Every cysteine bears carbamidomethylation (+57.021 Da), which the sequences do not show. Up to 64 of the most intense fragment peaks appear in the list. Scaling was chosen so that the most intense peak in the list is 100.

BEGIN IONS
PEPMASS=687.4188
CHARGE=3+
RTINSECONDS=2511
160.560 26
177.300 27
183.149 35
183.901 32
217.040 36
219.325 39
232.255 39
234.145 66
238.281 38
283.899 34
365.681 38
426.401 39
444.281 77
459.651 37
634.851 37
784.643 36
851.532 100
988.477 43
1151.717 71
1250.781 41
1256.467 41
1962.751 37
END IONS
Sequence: KETPLIQVIDRPILPLSK (confidence 90%)
Elemental formula: C95H166N24O26
Theoretical neutral mass: 2059.2405 Da
Mass error: -2.9 ppm
Share of listed intensity explained: 37%
Cleavages seen: 5 of 17
Source protein: Lipopolysaccharide biosynthesis protein (Fjoh_0352, A5FN30)
Position in protein: 304-321
Taxon: Flavobacterium johnsoniae
Neutral mass: 2059.235 Da
Fragment annotation: 234.145 [y2], 444.281 [y4], 851.532 [y15^2+], 1151.717 [y10], 1250.781 [y11]

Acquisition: The sample originates from Flavobacterium johnsoniae UW101. Experimental condition: strain: UW101; extract: SDS-PAGE gel bands, trypsin digest. Enzymatic digestion was performed using trypsin. Instrument for these spectra: Orbitrap Fusion Lumos.